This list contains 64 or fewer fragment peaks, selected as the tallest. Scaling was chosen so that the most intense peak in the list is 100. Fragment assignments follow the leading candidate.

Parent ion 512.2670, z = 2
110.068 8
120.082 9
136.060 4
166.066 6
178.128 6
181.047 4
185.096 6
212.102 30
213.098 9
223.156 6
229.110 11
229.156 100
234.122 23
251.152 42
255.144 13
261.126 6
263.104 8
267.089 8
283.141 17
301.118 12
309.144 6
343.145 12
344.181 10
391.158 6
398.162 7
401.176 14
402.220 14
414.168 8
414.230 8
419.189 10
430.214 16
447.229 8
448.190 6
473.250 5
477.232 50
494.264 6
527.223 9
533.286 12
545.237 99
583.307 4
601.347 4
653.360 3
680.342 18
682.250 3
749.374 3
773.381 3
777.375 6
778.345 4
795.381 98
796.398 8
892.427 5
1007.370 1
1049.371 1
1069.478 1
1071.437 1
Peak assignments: 229.16 = y_2, 344.18 = y_3, 773.38 = y_8, 251.15 = b_2, 533.29 = b_6, 680.34 = b_7, 795.38 = b_8, 892.43 = b_9, 777.38 = b_8-H2O, 223.16 = a_2, 212.10 = internal-PGG, 283.14 = internal-PGGA, 545.24 = internal-PGGAFD, 110.07 = imm(H), 120.08 = imm(F)
Possible sequences:
1. LHPGGAFDPL - 98%
Modifications: none | Chemical formula: C48H70N12O13 | Precursor error: +0.9 ppm | Explained intensity: 58% | Termini: one end was not made by the enzyme | Residues whose order the peaks leave open: L1-H2, P3-A6

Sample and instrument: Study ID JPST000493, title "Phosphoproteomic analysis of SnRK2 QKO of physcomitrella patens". The study looks for phosphoproteins that act downstream of SnRK2 protein kinases in abscisic acid (ABA) signalling in the moss Physcomitrella patens. Phosphoproteomes of a SnRK2 quadruple knockout mutant were measured by label-free LC-MS/MS, presumably alongside wild type. Conditions of this sample: organism: Physcomitrella patens. Peptides were produced with trypsin as the protease. The instrument used was TripleTOF 5600.